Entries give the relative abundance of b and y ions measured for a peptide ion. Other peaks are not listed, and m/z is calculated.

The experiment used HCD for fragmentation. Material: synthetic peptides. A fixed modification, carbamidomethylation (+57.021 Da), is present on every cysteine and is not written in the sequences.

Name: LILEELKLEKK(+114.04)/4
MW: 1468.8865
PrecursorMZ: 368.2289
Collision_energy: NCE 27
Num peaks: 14
227.18 26 b2
380.24 13 y5 2+
389.25 20 y2
415.25 8 y9 3+
436.78 24 y6 2+
469.30 3 b4
501.30 35 y7 2+
518.29 16 y3
565.82 100 y8 2+
622.37 56 y9 2+
631.38 33 y4
759.47 19 y5
872.56 9 y6
1001.60 4 y7

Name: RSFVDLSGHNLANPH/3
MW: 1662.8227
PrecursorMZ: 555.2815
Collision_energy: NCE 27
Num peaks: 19
156.08 27 y1
253.13 42 y2
401.70 20 y7 2+
430.21 8 y8 2+
438.21 12 y4
473.73 9 y9 2+
500.25 31 b9 2+
530.27 31 y10 2+
551.29 17 y5
557.28 59 b10 2+
605.30 42 b5
613.82 22 b11 2+
649.34 31 b12 2+
665.34 24 y6
706.36 100 b13 2+
718.39 8 b6
754.88 12 b14 2+
805.42 8 b7
862.44 27 b8

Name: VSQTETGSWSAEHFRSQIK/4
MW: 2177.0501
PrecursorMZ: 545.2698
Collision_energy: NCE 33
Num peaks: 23
147.11 20 y1
187.11 15 b2
260.20 6 y2
401.55 3 y10 3+
416.21 2 b4
458.26 16 y7 2+
522.78 13 y8 2+
558.30 28 y9 2+
601.82 100 y10 2+
631.39 3 y5
646.30 2 b6
694.86 36 y11 2+
703.33 6 b7
738.37 20 y12 2+
766.88 35 y13 2+
778.46 13 y6
817.41 34 y14 2+
881.93 12 y15 2+
915.52 9 y7
932.45 23 y16 2+
1044.56 3 y8
1115.60 3 y9
1202.63 6 y10

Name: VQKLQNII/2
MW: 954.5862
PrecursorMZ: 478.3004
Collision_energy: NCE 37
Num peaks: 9
132.10 52 y1
228.13 100 b2
245.19 15 y2
356.23 12 b3
597.37 54 b5
711.41 57 b6
728.47 21 y6
824.50 4 b7
856.53 5 y7